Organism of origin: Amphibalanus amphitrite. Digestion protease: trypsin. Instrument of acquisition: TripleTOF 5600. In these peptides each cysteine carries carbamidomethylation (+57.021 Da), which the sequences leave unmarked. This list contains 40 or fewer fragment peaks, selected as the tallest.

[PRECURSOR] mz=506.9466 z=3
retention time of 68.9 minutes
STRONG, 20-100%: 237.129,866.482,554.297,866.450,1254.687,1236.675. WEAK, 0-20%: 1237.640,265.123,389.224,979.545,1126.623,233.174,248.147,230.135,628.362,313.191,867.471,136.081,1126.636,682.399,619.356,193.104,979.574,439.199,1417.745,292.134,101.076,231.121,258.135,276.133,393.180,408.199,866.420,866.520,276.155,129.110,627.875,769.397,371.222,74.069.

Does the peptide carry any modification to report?
No modifications to list.

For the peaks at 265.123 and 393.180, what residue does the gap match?
A residue mass of 128.059, that of glutamine (Q), matches the observed gap of 128.057.

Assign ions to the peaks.
- a2, 237.129
- b2, 265.123
- int. QF, 276.133
- int. YQ, 292.134
- int. PSK, 313.191
- int. QFI, 389.224
- b3, 393.180
- int. PYF, 408.199
- int. YQF, 439.199
- y4, 554.297
- y10-NH3++, 619.356
- y5, 682.399
- y6, 769.397
- y7, 866.482
- y7 isotope, 867.471
- y8, 979.574
- y9, 1126.623
- y10-H2O, 1236.675
- y10-NH3, 1237.640
- y10, 1254.687
- y11, 1417.745

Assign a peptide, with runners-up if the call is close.
* TYQFIPSKPYFK - confident

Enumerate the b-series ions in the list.
b2 and b3.

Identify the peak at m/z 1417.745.
It is y11 at m/z 1417.745: the last 11 residues (YQFIPSKPYFK), charge 1+.